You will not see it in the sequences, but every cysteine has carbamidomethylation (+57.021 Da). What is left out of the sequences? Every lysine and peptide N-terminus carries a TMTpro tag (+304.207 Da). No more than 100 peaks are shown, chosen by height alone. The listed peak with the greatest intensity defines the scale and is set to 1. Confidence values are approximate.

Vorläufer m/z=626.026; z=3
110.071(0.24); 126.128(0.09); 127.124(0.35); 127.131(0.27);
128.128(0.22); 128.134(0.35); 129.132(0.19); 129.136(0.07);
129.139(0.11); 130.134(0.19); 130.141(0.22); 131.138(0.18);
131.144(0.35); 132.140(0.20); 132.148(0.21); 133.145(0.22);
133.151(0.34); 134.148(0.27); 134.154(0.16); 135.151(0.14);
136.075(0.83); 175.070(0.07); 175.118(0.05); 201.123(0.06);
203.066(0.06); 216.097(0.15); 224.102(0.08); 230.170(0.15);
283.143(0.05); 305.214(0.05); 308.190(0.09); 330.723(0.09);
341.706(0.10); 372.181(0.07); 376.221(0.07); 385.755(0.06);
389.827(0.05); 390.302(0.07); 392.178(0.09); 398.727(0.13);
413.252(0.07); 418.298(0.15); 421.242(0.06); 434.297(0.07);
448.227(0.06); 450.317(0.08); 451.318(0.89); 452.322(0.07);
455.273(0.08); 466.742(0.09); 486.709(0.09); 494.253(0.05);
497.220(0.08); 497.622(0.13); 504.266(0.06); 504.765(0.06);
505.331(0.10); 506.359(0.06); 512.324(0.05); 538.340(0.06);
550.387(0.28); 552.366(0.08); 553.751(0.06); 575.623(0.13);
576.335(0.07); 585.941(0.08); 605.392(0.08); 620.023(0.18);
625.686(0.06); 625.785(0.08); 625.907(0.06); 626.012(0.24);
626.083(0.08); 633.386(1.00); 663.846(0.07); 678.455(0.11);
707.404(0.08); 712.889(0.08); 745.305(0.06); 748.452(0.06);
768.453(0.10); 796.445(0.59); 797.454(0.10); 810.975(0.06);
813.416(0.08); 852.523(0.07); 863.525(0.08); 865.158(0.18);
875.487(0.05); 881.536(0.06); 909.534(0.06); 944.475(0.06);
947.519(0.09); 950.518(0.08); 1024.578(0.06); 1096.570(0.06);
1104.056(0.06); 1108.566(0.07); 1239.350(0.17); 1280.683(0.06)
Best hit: LSQYLDSSQVK (very strong)
Share of listed intensity explained: 67% | Cleavages seen: 9 of 10 | Source protein: Stalled ribosome sensor GCN1 (GCN1, Q92616) | Residues: 1244-1254 | Neutral mass: 1875.056 Da
Fragment assignments:
633.386,b3
451.318,y1
136.075,imm(Y)
796.445,b4
128.134,reporter
131.144,reporter
127.124,reporter
133.151,reporter
550.387,y2
127.131,reporter
134.148,reporter
133.145,reporter
128.128,reporter
130.141,reporter
132.148,reporter
132.140,reporter
129.132,reporter
130.134,reporter
620.023,p-H2O^3
131.138,reporter
134.154,reporter
216.097,int. SQ
418.298,b1
135.151,reporter
129.139,reporter
678.455,y3
505.331,b2
768.453,a4
797.454,b4 isotope
392.178,int. YLD
126.128,reporter
605.392,a3
950.518,y6-NH3
390.302,a1
434.297,y1-NH3
175.070,int. SS
452.322,y1 isotope
129.136,reporter
852.523,y5
881.536,a5
748.452,y4-NH3
203.066,int. DS
909.534,b5
1024.578,b6
305.214,cleaved tag

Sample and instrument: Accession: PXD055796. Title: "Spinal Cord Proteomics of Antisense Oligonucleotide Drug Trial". Species of origin: Homo sapiens. Sample conditions: run type: fraction series; material: spinal cord tissue; extract: high-pH reversed-phase peptide fraction; fraction: 05. For digestion, trypsin was used. Acquisition: HCD on Orbitrap Astral.